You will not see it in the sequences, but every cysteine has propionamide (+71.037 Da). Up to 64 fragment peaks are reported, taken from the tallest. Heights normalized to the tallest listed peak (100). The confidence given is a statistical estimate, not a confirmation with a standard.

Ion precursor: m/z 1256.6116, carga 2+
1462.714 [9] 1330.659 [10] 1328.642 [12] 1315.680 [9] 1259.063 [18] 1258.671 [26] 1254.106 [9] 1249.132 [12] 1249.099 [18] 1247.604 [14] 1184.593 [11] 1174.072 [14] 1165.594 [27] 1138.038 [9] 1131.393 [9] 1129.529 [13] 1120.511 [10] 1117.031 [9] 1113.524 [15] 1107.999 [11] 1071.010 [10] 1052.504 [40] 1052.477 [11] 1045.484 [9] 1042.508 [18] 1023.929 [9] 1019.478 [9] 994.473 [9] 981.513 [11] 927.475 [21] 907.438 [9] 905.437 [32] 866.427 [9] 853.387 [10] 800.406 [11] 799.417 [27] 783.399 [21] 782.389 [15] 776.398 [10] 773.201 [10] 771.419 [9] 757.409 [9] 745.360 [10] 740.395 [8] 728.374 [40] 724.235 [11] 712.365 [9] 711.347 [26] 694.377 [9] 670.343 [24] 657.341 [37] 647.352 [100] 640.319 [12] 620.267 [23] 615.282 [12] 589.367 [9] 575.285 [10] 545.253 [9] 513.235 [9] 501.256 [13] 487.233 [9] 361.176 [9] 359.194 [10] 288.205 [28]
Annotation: y(5) (647.352) | b(8) (728.374) | y(8) (1052.504) | b(7) (657.341) | y(7) (905.437) | y(2) (288.205) | y(9) (1165.594) | b(9) (799.417) | b(8)-NH3 (711.347) | b(11) (927.475) | b(12) (1042.508) | b(9)-NH3 (782.389) | b(13) (1113.524) | p-H2O²⁺ (1247.604) | b(7)-NH3 (640.319) | y(10) (1328.642) | b(14) (1184.593) | y(6) (776.398) | b(5) (487.233) | a(9) (771.419)
Sequences that fit:
  LANMGGLAAGADAAYIFEEPFDIR (confidence 99%)
PTMs: none | Precursor mass error: -0.7 ppm | Intensity explained: 50% | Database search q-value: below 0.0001 | Species: Homo sapiens | Residues whose order the peaks leave open: L1-G5, G6-L7, G10-A11, P20-D22, I23-R24

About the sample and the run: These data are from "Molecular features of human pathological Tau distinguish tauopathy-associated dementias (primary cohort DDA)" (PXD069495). Sample source (organism): Homo sapiens. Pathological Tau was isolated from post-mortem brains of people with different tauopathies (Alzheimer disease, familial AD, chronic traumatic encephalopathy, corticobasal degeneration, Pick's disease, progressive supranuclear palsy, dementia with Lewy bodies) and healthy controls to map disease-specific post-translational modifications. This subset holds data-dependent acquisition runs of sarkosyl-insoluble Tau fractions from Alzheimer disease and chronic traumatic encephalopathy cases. Conditions of this sample: material: cerebral cortex; clinical group: chronic traumatic encephalopathy; extract: sarkosyl-insoluble fraction. Digestion enzyme: trypsin. Which instrument? timsTOF Pro.